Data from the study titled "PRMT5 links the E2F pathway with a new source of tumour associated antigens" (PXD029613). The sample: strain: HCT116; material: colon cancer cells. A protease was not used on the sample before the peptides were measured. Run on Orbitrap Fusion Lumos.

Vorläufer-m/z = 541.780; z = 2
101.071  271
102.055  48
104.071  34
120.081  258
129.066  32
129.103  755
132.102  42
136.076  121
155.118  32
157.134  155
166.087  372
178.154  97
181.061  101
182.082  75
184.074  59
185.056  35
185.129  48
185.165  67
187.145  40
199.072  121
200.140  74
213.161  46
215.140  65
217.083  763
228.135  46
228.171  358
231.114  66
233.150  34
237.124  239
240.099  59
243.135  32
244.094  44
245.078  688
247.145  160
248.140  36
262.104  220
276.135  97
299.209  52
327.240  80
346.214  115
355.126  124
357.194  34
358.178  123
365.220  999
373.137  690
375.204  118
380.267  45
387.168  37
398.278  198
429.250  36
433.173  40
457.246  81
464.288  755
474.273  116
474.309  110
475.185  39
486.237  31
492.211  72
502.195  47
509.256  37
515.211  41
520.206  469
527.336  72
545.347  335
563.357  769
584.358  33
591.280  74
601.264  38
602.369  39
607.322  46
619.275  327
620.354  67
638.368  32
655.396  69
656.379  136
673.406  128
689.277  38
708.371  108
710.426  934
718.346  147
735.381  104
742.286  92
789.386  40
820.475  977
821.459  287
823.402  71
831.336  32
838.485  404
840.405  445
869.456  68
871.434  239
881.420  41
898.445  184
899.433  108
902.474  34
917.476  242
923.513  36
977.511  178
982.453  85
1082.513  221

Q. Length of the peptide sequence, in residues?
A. Residue count: 9.

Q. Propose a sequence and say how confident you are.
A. DEQFVVKAF
Confidence: confident, 99%

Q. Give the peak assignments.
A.
immonium Q: 101.071
immonium E: 102.055
immonium F: 120.081
y1: 166.087
internal KA: 200.140
a2: 217.083
internal VK: 228.171
y2: 237.124
b2: 245.078
internal FV: 247.145
internal QF-CO: 248.140
internal QF: 276.135
internal VKA: 299.209
internal VVK: 327.240
internal FVV: 346.214
b3-H2O: 355.126
y3: 365.220
b3: 373.137
internal QFV: 375.204
internal VVKA: 398.278
y4: 464.288
internal QFVV: 474.273
internal FVVK: 474.309
a4: 492.211
b4-H2O: 502.195
b4: 520.206
y5: 563.357
a5: 591.280
b5-H2O: 601.264
b5: 619.275
y6: 710.426
b6: 718.346
y7-NH3: 821.459
y7: 838.485
b8: 917.476

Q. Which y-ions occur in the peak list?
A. y1, y2, y3, y4, y5, y6 and y7.

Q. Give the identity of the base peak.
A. m/z 365.220 is due to y3, that is, the last 3 residues (KAF), charge 1+.